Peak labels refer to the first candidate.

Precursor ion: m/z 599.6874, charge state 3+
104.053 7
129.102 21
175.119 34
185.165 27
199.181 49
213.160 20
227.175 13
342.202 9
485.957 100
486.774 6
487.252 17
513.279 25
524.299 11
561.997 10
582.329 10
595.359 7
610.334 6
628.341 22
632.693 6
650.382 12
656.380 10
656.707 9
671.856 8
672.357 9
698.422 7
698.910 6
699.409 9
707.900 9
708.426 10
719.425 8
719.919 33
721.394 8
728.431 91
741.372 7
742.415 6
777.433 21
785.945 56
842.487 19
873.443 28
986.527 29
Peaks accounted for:
  485.957 y12+++
  728.431 y12++
  785.945 y13++
  199.181 a2
  175.119 y1
  719.919 y12-NH3++
  185.165 VL-CO internal
  777.433 y13-NH3++
  213.160 VL internal
  842.487 y14++
  227.175 b2
  524.299 y13+++
  561.997 y14+++
  342.202 b3
  719.425 y12-H2O++
  486.774 y8-H2O++
Top candidate: IIDPVLRPTYIANRR
Chance of being right: 90%
PTMs: none
Chemical formula: C81H137N25O21
Monoisotopic mass: 1796.0421 Da
Share of listed intensity explained: 64%
Backbone bonds with an ion: 4 of 14
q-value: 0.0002
Neutral mass: 1796.040 Da
Stretches of unproven order: P4-R14

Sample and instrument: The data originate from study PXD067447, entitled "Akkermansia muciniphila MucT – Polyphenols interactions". This one is from Akkermansia muciniphila ATCC BAA-835. Experimental condition: strain: MucT (ATCC BAA-835); material: cells; medium: basal medium; treatment: vehicle control; time: 12 h. The proteins had been digested by trypsin. Instrument and fragmentation method: Orbitrap Exploris 480, HCD.